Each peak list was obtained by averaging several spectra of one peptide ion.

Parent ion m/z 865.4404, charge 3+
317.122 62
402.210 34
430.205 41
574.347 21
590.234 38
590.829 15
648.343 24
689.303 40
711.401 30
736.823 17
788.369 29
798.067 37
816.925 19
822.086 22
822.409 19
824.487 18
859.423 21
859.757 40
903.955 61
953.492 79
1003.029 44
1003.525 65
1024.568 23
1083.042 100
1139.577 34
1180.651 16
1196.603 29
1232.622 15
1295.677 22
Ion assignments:
- 317.122: b3
- 402.210: a4
- 430.205: b4
- 574.347: y5
- 590.234: b5
- 590.829: y11^2+
- 648.343: y12^2+
- 689.303: b6
- 711.401: y6
- 788.369: b7
- 798.067: y22^3+
- 816.925: y15^2+
- 824.487: y7
- 859.423: precursor-18^3+
- 859.757: precursor-17^3+
- 903.955: y17^2+
- 953.492: y18^2+
- 1003.029: y19^2+
- 1003.525: y19^2+ iso1
- 1024.568: y9
- 1083.042: y20^2+
- 1139.577: y21^2+
- 1180.651: y11
- 1196.603: y22^2+
- 1295.677: y12
Possible sequences: {"MANLC(cam)VVSSHTVN(deam)GVAELHSNILK": "firm, 99%"}
Chemical formula: C110H184N32O36S2; Share of listed intensity explained: 93%; Cleavages seen: 13 of 23

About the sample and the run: Species sampled: Zea mays. Peptides were fragmented with CID.